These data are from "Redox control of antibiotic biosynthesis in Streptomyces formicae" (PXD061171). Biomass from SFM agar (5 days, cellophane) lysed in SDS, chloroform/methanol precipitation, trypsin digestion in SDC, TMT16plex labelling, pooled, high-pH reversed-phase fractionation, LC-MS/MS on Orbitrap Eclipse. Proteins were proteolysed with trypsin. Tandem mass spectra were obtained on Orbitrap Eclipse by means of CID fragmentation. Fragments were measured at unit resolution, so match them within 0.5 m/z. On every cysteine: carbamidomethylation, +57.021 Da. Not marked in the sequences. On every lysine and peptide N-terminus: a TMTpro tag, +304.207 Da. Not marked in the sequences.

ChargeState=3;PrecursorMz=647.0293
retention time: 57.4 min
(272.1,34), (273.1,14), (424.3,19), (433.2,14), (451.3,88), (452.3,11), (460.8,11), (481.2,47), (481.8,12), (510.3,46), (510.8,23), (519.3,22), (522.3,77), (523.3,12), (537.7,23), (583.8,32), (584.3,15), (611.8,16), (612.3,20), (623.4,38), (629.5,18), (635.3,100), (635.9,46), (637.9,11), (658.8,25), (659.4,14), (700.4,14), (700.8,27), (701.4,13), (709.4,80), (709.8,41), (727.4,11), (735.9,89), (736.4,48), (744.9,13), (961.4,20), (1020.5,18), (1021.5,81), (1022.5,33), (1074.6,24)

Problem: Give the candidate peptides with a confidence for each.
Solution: QEVDNALNQTAK
Chance of being right: 0.99
Next best: -

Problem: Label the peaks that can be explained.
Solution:
735.9,b11-H2O 2+
451.3,y1
709.4,b10 2+
522.3,y2
481.2,b6 2+
623.4,y3
658.8,b9 2+
1074.6,b7
537.7,b7 2+
961.4,b6
700.4,b10-H2O 2+
744.9,b11 2+ or y11-H2O 2+
523.3,y2 isotope
452.3,y1 isotope